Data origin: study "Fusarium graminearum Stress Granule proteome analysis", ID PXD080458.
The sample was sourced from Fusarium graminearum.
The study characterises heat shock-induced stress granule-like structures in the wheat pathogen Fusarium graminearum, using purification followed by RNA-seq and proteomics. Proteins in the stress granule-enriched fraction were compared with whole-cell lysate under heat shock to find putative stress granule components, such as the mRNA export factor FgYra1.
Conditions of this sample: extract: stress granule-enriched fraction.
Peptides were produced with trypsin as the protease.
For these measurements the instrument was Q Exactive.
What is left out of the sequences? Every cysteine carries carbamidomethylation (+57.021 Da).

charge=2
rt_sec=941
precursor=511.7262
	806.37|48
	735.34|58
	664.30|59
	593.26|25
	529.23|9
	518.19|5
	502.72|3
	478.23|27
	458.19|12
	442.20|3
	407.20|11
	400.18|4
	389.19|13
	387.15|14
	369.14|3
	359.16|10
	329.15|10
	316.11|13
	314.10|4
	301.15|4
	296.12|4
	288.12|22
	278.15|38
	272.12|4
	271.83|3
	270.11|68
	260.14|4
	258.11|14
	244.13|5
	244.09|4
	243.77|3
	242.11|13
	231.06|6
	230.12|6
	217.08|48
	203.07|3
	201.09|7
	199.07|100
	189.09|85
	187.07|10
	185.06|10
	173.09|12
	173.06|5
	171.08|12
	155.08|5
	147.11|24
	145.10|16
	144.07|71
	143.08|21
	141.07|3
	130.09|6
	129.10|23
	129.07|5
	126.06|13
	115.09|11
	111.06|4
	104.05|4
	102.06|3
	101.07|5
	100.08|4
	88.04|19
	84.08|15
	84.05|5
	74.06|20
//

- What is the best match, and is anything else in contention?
  DTAAADAEMK
How sure: 0.99
Next best: nothing close

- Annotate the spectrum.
  74.06 [imm(T)], 84.05 [imm(E-H2O)], 84.08 [imm(K-NH3)], 88.04 [a1+], 102.06 [imm(E)], 104.05 [imm(M)], 115.09 [int. AA-CO], 129.10 [y1-H2O+], 130.09 [y1-NH3+], 143.08 [int. AA], 145.10 [int. TA-CO], 147.11 [y1+], 155.08 [int. TA-H2O], 173.09 [int. TA], 187.07 [int. AD], 189.09 [a2+], 199.07 [b2-H2O+], 201.09 [int. AE], 217.08 [b2+], 244.13 [int. TAA], 258.11 [int. AAD], 260.14 [y2-H2O+], 270.11 [b3-H2O+], 278.15 [y2+], 288.12 [b3+], 316.11 [int. DAE], 329.15 [int. AAAD], 359.16 [b4+], 387.15 [int. ADAE], 389.19 [y3-H2O+], 407.20 [y3+], 478.23 [y4+], 502.72 [p-H2O++], 593.26 [y5+], 664.30 [y6+], 735.34 [y7+], 806.37 [y8+]

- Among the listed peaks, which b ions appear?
  b2, b3 and b4.